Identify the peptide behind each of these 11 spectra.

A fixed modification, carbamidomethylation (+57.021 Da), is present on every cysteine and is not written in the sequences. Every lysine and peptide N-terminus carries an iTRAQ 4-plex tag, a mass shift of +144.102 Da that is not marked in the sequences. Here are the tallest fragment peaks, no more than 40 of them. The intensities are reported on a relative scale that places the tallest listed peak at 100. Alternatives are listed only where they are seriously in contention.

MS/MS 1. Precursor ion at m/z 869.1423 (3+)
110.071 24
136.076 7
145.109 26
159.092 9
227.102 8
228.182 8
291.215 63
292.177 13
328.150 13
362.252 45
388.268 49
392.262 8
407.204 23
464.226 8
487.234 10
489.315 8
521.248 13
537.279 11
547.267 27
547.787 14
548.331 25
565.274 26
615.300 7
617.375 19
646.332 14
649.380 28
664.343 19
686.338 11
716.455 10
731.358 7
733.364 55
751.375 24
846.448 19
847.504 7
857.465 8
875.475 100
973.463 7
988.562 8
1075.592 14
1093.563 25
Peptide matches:
* LKGEMMDLQHGSLFLQTPK (0.90)
Theoretical neutral mass: 2604.4133 Da
Precursor neutral mass: 2604.405 Da
Peaks accounted for: y1 at 291.215, y2 at 388.268, y3 at 489.315, y4 at 617.375, b4 at 716.455, b7 at 1093.563, H immonium at 110.071, tag ion at 145.109

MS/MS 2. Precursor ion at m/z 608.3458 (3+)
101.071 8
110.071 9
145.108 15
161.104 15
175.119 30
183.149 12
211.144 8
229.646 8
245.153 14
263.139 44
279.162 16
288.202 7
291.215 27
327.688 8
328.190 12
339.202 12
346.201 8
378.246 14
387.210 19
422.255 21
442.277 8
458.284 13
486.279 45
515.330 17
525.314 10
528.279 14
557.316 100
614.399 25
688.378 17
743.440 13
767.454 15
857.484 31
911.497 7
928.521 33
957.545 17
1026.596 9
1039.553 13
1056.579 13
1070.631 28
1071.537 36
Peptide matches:
* QNVAPLQANEVNILR (0.99)
Theoretical neutral mass: 1822.0183 Da
Precursor neutral mass: 1822.016 Da
Peaks accounted for: y1 at 175.119, y2 at 288.202, y4 at 515.330, y5 at 614.399, y6 at 743.440, y7 at 857.484, y8 at 928.521, y9 at 1056.579, b2 at 387.210, b3 at 486.279, b4 at 557.316, b6 at 767.454, y8-NH3 at 911.497, y9-NH3 at 1039.553, a3 at 458.284, internal PL-CO at 183.149, internal PL at 211.144, internal PLQ at 339.202, Q immonium at 101.071, tag ion at 145.108

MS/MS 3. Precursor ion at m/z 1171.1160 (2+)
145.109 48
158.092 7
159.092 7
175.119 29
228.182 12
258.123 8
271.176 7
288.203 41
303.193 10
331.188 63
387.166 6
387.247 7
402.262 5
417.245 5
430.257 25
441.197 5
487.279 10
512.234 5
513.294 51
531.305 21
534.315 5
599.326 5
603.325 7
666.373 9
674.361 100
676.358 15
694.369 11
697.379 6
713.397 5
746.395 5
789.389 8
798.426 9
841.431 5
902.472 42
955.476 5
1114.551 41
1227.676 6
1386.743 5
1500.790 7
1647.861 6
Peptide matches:
* WVTYFNKPDIDAWELR (0.99)
Theoretical neutral mass: 2340.2146 Da
Precursor neutral mass: 2340.217 Da
Peaks accounted for: y1 at 175.119, y2 at 288.203, y3 at 417.245, y4 at 603.325, y5 at 674.361, y6 at 789.389, y7 at 902.472, y9 at 1114.551, y10 at 1386.743, y11 at 1500.790, y12 at 1647.861, b1 at 331.188, b2 at 430.257, b3 at 531.305, b4 at 694.369, b5 at 841.431, b6 at 955.476, b7 at 1227.676, y1-NH3 at 158.092, y2-NH3 at 271.176, b3-H2O at 513.294, b4-H2O at 676.358, a1 at 303.193, a2 at 402.262, a4 at 666.373, internal AW at 258.123, internal AWE at 387.166, internal NK at 387.247, internal PDID at 441.197, internal PDIDA at 512.234, internal FNK at 534.315, internal NKPD at 599.326, internal YFNK at 697.379, W immonium at 159.092, tag ion at 145.109

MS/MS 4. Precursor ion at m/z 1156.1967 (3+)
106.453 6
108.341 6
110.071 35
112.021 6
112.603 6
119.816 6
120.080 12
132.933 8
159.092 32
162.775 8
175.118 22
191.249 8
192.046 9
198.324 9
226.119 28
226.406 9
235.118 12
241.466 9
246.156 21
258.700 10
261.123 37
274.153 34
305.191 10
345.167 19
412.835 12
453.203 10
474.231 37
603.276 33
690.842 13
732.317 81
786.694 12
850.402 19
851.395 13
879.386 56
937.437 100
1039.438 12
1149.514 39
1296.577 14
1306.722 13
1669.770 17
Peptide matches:
* EAEEEFWQNQHPQPYIFPDSPGGTSFER (0.90)
Theoretical neutral mass: 3465.5660 Da
Precursor neutral mass: 3465.568 Da
Peaks accounted for: y1 at 175.118, y3^2+ at 226.119, y8 at 850.402, y9 at 937.437, y11 at 1149.514, y12 at 1296.577, y15 at 1669.770, b1 at 274.153, b3 at 474.231, b4 at 603.276, b5 at 732.317, b6 at 879.386, y4-NH3^2+ at 261.123, a1 at 246.156, a6 at 851.395, internal HP at 235.118, H immonium at 110.071, F immonium at 120.080, W immonium at 159.092

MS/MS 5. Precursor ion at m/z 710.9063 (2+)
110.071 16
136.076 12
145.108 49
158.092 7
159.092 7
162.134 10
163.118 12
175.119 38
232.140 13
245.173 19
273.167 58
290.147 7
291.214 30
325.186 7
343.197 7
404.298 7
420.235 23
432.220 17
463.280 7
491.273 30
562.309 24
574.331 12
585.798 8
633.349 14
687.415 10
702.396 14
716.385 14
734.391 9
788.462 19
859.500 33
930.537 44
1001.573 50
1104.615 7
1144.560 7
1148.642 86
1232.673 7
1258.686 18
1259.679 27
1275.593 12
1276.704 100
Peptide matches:
* QFAAATIQTIGR (0.99)
Theoretical neutral mass: 1419.7956 Da
Precursor neutral mass: 1419.798 Da
Peaks accounted for: y1 at 175.119, y2 at 232.140, y5 at 574.331, y6 at 687.415, y7 at 788.462, y8 at 859.500, y9 at 930.537, y10 at 1001.573, y11 at 1148.642, b1 at 273.167, b2 at 420.235, b3 at 491.273, b4 at 562.309, b5 at 633.349, b6 at 734.391, y1-NH3 at 158.092, b6-H2O at 716.385, a1 at 245.173, a3 at 463.280, precursor-NH3^2+ at 702.396, internal FAA at 290.147, internal TIQ-H2O at 325.186, internal TIQ at 343.197, tag ion at 145.108

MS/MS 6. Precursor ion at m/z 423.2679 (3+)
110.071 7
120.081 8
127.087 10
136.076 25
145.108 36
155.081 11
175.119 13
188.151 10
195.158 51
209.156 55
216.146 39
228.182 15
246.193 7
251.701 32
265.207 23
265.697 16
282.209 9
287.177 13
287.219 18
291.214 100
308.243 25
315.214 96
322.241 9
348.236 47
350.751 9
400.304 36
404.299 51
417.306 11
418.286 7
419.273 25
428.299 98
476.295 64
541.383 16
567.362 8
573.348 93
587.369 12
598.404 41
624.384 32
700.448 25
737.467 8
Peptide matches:
* AVLLGPPGAGK (0.90)
Theoretical neutral mass: 1266.7903 Da
Precursor neutral mass: 1266.782 Da
Peaks accounted for: y1 at 291.214, y2 at 348.236, y3 at 419.273, y4 at 476.295, y5 at 573.348, y5^2+ at 287.177, b1 at 216.146, b2 at 315.214, b3 at 428.299, b4 at 541.383, b5 at 598.404, a1 at 188.151, a2 at 287.219, a3 at 400.304, internal GP-CO at 127.087, internal GP at 155.081, tag ion at 145.108

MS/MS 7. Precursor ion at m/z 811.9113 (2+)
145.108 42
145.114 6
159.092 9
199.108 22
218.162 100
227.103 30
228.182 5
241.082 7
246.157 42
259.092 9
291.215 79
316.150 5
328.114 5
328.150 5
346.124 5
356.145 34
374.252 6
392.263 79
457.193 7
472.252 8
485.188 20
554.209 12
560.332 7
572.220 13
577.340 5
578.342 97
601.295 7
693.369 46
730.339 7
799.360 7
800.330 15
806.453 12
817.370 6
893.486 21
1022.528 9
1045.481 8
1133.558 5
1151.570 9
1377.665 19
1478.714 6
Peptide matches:
* TPEEESIDWTK (0.99)
Theoretical neutral mass: 1621.8079 Da
Precursor neutral mass: 1621.808 Da
Peaks accounted for: y1 at 291.215, y2 at 392.263, y3 at 578.342, y4 at 693.369, y5 at 806.453, y6 at 893.486, y7 at 1022.528, y8 at 1151.570, y10 at 1377.665, b1 at 246.157, b3 at 472.252, b4 at 601.295, b5 at 730.339, b6 at 817.370, b8 at 1045.481, y2-H2O at 374.252, y3-H2O at 560.332, y8-H2O at 1133.558, b6-H2O at 799.360, a1 at 218.162, internal PE-CO at 199.108, internal PE at 227.103, internal EE-H2O at 241.082, internal EE at 259.092, internal SID at 316.150, internal EES-H2O at 328.114, internal EES at 346.124, internal PEE at 356.145, internal PEEE at 485.188, internal PEEES at 572.220, W immonium at 159.092, tag ion at 145.108

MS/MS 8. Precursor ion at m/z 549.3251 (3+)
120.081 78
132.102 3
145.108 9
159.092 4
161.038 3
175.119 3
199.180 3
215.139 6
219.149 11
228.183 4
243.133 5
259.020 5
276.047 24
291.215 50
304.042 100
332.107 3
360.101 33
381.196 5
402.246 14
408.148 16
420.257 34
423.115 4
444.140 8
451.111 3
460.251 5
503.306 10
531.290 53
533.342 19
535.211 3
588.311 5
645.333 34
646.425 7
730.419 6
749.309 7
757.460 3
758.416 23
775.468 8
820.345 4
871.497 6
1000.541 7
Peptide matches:
* VSEQGLIEILEK (0.99)
Theoretical neutral mass: 1644.9542 Da
Precursor neutral mass: 1644.953 Da
Peaks accounted for: y1 at 291.215, y2 at 420.257, y3 at 533.342, y4 at 646.425, y5 at 775.468, b3 at 460.251, b4 at 588.311, b5 at 645.333, b6 at 758.416, b7 at 871.497, b8 at 1000.541, y2-H2O at 402.246, y5-H2O at 757.460, a6 at 730.419, tag ion at 145.108

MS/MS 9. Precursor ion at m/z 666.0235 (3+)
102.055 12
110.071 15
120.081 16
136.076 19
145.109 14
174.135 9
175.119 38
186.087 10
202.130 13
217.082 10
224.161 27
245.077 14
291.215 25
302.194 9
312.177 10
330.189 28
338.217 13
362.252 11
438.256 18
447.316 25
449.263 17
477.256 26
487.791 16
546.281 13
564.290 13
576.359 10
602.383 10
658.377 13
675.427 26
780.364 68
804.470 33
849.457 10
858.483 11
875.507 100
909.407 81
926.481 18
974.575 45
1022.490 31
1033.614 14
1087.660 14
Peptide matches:
* GQFSTDELVAEVEKR (0.99)
Theoretical neutral mass: 1995.0517 Da
Precursor neutral mass: 1995.049 Da
Peaks accounted for: y1 at 175.119, y2 at 447.316, y2^2+ at 224.161, y3 at 576.359, y4 at 675.427, y4^2+ at 338.217, y5 at 804.470, y6 at 875.507, y6^2+ at 438.256, y7 at 974.575, y7^2+ at 487.791, y8 at 1087.660, b1 at 202.130, b2 at 330.189, b3 at 477.256, b4 at 564.290, b6 at 780.364, b7 at 909.407, b8 at 1022.490, y6-NH3 at 858.483, b2-H2O at 312.177, b4-H2O at 546.281, a1 at 174.135, a2 at 302.194, a3 at 449.263, internal TD at 217.082, internal DE at 245.077, E immonium at 102.055, F immonium at 120.081, tag ion at 145.109

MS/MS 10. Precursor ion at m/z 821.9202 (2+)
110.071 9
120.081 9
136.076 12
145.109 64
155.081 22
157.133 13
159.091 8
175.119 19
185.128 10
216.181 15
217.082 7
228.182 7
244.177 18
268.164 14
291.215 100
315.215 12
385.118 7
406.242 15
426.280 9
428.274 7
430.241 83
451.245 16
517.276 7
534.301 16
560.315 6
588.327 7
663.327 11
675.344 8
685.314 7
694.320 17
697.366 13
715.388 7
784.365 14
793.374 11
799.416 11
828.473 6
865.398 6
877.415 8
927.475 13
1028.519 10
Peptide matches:
* VADWTGATYQDK (0.99)
Theoretical neutral mass: 1641.8242 Da
Precursor neutral mass: 1641.826 Da
Peaks accounted for: y1 at 291.215, y2 at 406.242, y3 at 534.301, y4 at 697.366, b1 at 244.177, b2 at 315.215, b3 at 430.241, y3-NH3 at 517.276, a1 at 216.181, Y immonium at 136.076, W immonium at 159.091, tag ion at 145.109

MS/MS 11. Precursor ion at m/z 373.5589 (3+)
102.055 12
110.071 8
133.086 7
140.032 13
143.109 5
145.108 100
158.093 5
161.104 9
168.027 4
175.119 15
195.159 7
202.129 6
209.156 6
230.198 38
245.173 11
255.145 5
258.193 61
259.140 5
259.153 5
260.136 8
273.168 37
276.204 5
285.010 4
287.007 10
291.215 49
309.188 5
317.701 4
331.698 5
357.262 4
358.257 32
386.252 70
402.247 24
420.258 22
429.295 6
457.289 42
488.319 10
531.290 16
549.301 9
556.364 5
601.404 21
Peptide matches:
* GALALEEK (0.99)
Theoretical neutral mass: 1117.6587 Da
Precursor neutral mass: 1117.655 Da
Peaks accounted for: y1 at 291.215, y2 at 420.258, y3 at 549.301, y4^2+ at 331.698, b1 at 202.129, b2 at 273.168, b3 at 386.252, b4 at 457.289, y2-H2O at 402.247, y3-H2O at 531.290, a2 at 245.173, a3 at 358.257, a4 at 429.295, E immonium at 102.055, tag ion at 145.108

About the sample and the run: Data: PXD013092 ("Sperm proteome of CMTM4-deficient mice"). In terms of species, the sample is from Mus musculus. Digested with trypsin. Source instrument: Q Exactive.